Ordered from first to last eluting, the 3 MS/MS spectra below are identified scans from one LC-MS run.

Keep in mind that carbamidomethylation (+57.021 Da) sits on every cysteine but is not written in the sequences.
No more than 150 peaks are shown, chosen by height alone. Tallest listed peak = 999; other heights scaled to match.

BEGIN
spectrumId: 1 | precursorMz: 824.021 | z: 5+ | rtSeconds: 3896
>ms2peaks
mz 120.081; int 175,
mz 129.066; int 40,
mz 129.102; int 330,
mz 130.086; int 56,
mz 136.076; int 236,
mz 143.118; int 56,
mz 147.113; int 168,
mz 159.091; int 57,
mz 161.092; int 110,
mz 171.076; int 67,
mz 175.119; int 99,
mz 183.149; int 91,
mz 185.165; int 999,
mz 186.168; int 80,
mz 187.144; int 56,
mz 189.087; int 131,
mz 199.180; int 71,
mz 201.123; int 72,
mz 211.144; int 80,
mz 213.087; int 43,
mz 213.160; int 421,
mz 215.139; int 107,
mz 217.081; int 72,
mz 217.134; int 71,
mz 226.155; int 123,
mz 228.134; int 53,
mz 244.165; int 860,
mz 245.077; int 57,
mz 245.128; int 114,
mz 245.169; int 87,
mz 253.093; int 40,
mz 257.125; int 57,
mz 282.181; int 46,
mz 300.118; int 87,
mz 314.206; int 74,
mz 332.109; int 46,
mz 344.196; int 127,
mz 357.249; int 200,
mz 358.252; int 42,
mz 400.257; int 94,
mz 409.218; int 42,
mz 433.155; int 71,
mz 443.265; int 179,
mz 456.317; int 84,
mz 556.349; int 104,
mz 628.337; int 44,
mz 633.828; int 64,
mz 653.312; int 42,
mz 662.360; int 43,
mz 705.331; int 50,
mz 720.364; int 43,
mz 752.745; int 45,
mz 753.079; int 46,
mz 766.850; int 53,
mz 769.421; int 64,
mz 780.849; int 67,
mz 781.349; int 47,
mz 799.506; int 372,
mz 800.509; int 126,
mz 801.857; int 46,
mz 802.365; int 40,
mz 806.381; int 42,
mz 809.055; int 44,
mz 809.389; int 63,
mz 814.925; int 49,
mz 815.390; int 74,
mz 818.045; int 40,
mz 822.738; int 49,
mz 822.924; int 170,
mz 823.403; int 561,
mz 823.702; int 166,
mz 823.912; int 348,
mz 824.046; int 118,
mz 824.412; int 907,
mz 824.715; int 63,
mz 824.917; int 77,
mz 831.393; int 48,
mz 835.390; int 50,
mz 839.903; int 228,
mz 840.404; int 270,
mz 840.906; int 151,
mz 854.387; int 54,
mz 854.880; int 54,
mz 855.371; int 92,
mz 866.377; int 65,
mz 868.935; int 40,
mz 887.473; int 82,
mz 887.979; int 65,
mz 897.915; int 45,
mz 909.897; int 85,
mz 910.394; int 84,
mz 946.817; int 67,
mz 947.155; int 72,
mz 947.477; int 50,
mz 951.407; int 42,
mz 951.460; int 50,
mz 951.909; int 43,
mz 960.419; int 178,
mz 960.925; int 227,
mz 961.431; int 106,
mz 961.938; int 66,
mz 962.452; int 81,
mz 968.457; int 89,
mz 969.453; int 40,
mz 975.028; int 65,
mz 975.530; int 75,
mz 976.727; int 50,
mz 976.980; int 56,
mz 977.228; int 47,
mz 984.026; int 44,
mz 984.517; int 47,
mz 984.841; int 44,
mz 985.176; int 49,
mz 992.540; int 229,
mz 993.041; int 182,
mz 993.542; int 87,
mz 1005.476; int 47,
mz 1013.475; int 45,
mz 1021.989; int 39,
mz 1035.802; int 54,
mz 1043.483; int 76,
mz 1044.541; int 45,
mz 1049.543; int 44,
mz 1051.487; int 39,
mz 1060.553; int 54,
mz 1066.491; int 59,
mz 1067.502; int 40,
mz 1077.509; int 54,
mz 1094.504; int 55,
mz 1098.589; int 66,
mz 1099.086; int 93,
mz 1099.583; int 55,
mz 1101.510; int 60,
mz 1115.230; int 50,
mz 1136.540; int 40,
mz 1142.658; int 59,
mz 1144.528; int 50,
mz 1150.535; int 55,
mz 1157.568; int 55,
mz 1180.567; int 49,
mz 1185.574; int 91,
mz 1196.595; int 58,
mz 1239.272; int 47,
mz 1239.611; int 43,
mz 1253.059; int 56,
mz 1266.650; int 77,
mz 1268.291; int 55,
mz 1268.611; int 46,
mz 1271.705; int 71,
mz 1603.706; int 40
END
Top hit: VLTSEDEYNLLSDRHFPDPLASSEKENTQPFVVLPK as its M+1 isotope
Confidence: good
Peak annotations:
120.081,imm F
129.102,y1-H2O
130.086,y1-NH3
136.076,imm Y
147.113,y1
161.092,TS-CO internal
171.076,TS-H2O internal
183.149,PL-CO internal
185.165,a2
186.168,a2 13C
187.144,LT-CO internal
189.087,TS internal
201.123,LS internal
211.144,PL internal
213.087,PD internal
213.160,b2
215.139,LT internal
217.081,SE internal
217.134,FP-CO internal
226.155,y2-H2O
228.134,NL internal
244.165,y2
245.077,ED internal
245.128,FP internal
245.169,y2 13C
282.181,PLA internal
314.206,b3
332.109,SED internal
344.196,PFV internal
357.249,y3
358.252,y3 13C
400.257,y7^2+
433.155,TSED internal
443.265,PFVV internal
456.317,y4
556.349,PFVVL internal
799.506,y7
800.509,y7 13C
887.473,y16^2+
887.979,y16^2+ 13C
946.817,y25^3+
947.155,y25^3+ 13C
951.460,b16-H2O^2+
984.026,y18-NH3^2+
992.540,y18^2+
993.041,y18^2+ 13C
993.542,y18^2+ 13C2
1066.491,b18^2+
1098.589,y20^2+
1099.086,y20^2+ 13C
1099.583,y20^2+ 13C2
1142.658,y10
1271.705,y11

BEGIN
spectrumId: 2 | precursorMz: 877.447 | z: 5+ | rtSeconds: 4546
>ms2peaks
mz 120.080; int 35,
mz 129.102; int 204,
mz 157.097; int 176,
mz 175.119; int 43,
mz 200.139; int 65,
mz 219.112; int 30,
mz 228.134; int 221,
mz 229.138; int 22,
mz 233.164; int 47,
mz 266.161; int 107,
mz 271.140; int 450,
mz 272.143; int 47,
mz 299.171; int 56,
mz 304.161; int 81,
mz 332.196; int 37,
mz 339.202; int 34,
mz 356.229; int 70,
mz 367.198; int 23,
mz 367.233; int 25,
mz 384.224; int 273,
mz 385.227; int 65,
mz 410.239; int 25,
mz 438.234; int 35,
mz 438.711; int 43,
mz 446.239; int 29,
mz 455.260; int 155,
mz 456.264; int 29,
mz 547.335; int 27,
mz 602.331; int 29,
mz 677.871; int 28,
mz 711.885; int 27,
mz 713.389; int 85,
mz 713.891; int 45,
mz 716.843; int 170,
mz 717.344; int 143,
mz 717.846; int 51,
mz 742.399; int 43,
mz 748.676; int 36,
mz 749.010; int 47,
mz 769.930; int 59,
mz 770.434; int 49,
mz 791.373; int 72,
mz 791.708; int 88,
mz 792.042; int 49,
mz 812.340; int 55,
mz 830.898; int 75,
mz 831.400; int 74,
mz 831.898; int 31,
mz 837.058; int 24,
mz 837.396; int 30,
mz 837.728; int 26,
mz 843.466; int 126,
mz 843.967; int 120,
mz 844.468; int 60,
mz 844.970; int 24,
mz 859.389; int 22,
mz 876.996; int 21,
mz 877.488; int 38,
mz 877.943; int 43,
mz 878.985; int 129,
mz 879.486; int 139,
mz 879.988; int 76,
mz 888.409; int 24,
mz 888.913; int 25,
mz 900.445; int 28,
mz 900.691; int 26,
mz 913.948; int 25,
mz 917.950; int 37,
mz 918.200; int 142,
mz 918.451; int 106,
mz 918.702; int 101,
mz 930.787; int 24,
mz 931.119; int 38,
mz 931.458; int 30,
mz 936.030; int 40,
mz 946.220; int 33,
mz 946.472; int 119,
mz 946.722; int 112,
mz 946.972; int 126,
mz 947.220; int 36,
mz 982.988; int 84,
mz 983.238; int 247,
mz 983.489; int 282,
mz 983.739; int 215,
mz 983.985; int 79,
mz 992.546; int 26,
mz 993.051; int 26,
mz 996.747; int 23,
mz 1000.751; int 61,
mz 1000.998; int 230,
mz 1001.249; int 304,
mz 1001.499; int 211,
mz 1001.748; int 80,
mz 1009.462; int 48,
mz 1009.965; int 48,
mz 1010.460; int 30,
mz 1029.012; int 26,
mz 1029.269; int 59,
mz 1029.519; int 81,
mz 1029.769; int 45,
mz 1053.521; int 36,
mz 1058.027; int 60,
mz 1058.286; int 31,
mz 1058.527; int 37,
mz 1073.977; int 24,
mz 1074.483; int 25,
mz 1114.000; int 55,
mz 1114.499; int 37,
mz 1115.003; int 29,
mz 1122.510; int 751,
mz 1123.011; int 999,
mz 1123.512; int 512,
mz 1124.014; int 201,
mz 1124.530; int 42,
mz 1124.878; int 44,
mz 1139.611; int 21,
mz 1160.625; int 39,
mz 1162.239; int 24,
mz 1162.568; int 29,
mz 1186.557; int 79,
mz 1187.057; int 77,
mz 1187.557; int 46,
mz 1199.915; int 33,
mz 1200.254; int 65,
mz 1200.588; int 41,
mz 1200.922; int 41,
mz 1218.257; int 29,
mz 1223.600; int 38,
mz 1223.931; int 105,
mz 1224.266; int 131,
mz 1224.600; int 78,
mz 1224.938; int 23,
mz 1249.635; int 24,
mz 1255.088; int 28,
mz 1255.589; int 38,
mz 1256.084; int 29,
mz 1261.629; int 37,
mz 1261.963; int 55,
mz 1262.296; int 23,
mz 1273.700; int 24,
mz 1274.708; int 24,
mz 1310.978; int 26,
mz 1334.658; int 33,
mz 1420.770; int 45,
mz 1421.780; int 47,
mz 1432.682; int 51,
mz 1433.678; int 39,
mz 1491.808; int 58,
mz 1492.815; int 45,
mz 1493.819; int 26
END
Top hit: (carb)-LNLAFIANLFNRYPALHKPENQDIDWGALEGETREER
Confidence: firm
Peak annotations:
120.080,imm F
129.102,a1
157.097,b1
175.119,y1
200.139,NL-CO internal
219.112,AF internal
228.134,NL internal
229.138,NL internal 13C
266.161,HK internal
271.140,b2
272.143,b2 13C
299.171,NLA internal
304.161,y2
332.196,LAF internal
356.229,a3
367.198,b3-NH3
384.224,b3
385.227,b3 13C
438.234,b4-NH3
438.711,y7^2+
446.239,NLAF internal
455.260,b4
456.264,b4 13C
547.335,PALHK internal
602.331,b5
716.843,y12^2+
717.344,y12^2+ 13C
717.846,y12^2+ 13C2
748.676,y19^3+
749.010,y19^3+ 13C
791.373,y20^3+
791.708,y20^3+ 13C
792.042,y20^3+ 13C2
830.898,y14^2+
831.400,y14^2+ 13C
831.898,y14^2+ 13C2
837.058,y21^3+
837.396,y21^3+ 13C
837.728,y21^3+ 13C2
859.389,y7-NH3
888.409,y15^2+
888.913,y15^2+ 13C
930.787,y24^3+
931.119,y24^3+ 13C
931.458,y24^3+ 13C2
1009.462,y17^2+
1009.965,y17^2+ 13C
1010.460,y17^2+ 13C2
1073.977,y18^2+
1074.483,y18^2+ 13C
1114.000,y19-NH3^2+
1114.499,y19-NH3^2+ 13C
1115.003,y19-NH3^2+ 13C2
1122.510,y19^2+
1123.011,y19^2+ 13C
1123.512,y19^2+ 13C2
1124.014,y19^2+ 13C3
1186.557,y20^2+
1187.057,y20^2+ 13C
1187.557,y20^2+ 13C2
1199.915,y30^3+
1200.254,y30^3+ 13C
1200.588,y30^3+ 13C2
1200.922,y30^3+ 13C3
1223.600,y31^3+
1223.931,y31^3+ 13C
1224.266,y31^3+ 13C2
1224.600,y31^3+ 13C3
1255.088,y21^2+
1255.589,y21^2+ 13C
1256.084,y21^2+ 13C2
1432.682,y12
1433.678,y12 13C

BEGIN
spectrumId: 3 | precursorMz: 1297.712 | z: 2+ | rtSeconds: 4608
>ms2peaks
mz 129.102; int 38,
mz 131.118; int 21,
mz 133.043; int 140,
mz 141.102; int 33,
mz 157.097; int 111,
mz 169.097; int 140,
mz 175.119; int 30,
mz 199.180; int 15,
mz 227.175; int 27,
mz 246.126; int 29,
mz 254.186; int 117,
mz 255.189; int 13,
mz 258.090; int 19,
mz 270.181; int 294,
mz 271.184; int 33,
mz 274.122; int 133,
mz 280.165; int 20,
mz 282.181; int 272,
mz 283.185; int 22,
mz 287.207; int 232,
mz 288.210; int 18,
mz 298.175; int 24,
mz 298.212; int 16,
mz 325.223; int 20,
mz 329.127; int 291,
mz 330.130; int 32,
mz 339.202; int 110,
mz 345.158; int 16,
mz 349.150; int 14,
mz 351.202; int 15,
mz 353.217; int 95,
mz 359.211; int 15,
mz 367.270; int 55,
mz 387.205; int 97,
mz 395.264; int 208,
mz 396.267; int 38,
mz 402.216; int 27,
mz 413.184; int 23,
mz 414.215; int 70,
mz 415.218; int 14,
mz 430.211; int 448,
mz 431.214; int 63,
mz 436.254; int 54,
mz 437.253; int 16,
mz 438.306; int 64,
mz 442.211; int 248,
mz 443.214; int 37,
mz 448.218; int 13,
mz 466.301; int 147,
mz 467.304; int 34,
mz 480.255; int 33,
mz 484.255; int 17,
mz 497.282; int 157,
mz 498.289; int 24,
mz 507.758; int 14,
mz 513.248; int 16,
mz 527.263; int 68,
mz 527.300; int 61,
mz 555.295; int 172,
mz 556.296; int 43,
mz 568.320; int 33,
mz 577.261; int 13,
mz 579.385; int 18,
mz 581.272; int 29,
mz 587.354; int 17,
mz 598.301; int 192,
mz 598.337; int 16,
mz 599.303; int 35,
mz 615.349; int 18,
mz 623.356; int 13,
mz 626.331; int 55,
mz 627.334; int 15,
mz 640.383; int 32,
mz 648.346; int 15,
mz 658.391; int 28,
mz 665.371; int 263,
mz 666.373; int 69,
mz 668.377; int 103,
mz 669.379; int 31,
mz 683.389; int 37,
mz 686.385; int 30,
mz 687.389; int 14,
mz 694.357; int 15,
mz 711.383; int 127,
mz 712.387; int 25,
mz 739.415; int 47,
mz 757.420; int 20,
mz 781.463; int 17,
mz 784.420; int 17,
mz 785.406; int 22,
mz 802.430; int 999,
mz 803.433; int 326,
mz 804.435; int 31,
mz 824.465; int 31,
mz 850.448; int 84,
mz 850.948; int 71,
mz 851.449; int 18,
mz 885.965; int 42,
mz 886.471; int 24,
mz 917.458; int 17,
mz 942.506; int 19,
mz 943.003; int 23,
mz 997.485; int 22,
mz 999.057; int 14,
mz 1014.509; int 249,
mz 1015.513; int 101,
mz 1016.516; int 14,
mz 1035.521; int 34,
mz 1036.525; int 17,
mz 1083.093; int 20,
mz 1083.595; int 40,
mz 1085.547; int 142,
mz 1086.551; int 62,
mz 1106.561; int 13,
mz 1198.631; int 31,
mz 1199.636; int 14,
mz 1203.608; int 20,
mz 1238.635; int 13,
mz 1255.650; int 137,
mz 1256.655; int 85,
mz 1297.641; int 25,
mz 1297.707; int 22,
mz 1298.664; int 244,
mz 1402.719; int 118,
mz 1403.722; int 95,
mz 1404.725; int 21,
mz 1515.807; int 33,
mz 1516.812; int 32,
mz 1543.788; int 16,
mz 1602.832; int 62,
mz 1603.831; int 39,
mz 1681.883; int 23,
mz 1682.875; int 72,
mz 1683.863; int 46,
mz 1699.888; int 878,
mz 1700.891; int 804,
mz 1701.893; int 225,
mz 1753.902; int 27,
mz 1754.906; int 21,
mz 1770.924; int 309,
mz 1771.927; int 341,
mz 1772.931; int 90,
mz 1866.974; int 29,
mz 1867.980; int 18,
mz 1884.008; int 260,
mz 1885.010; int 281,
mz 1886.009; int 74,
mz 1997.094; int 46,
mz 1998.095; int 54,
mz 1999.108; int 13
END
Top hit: (carb)-LLCPAILAPSLFGLAPDHPAPGPAR
Confidence: good
Peak annotations:
129.102,a1
133.043,imm C(cam)
141.102,PA-CO internal
157.097,b1
169.097,PA internal
175.119,y1
199.180,IL-CO internal
227.175,IL internal
246.126,LC-CO internal
258.090,CP internal
270.181,b2
271.184,b2 13C
274.122,LC internal
280.165,PSL-H2O internal
282.181,PAI internal
283.185,PAI internal 13C
298.175,PSL internal
298.212,AIL internal
329.127,CPA internal
330.130,CPA internal 13C
339.202,GLAP internal
395.264,PAIL internal
396.267,PAIL internal 13C
402.216,a3
430.211,b3
431.214,b3 13C
442.211,LCPA internal
443.214,LCPA internal 13C
466.301,PAILA internal
467.304,PAILA internal 13C
480.255,y5-NH3
497.282,y5
498.289,y5 13C
527.263,b4
568.320,y6
598.301,b5
599.303,b5 13C
615.349,PSLFGL internal
648.346,y7-NH3
665.371,y7
666.373,y7 13C
683.389,a6
711.383,b6
712.387,b6 13C
785.406,y8-NH3
802.430,y8
803.433,y8 13C
804.435,y8 13C2
824.465,b7
850.448,y17^2+
850.948,y17^2+ 13C
851.449,y17^2+ 13C2
885.965,y18^2+
886.471,y18^2+ 13C
917.458,y9
942.506,y19^2+
943.003,y19^2+ 13C
997.485,y10-NH3
999.057,y20^2+
1014.509,y10
1015.513,y10 13C
1016.516,y10 13C2
1083.093,y22^2+
1083.595,y22^2+ 13C
1085.547,y11
1086.551,y11 13C
1198.631,y12
1199.636,y12 13C
1238.635,y13-NH3
1255.650,y13
1256.655,y13 13C
1402.719,y14
1403.722,y14 13C
1404.725,y14 13C2
1515.807,y15
1516.812,y15 13C
1602.832,y16
1603.831,y16 13C
1681.883,y17-H2O
1682.875,y17-NH3
1699.888,y17
1700.891,y17 13C
1701.893,y17 13C2
1753.902,y18-NH3
1754.906,y18-NH3 13C
1770.924,y18
1771.927,y18 13C
1772.931,y18 13C2
1866.974,y19-NH3
1867.980,y19-NH3 13C
1884.008,y19
1885.010,y19 13C
1886.009,y19 13C2
1997.094,y20
1998.095,y20 13C
1999.108,y20 13C2

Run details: Organism(s): Homo sapiens. Proteins were subjected to digestion with trypsin. The data were collected using HCD fragmentation.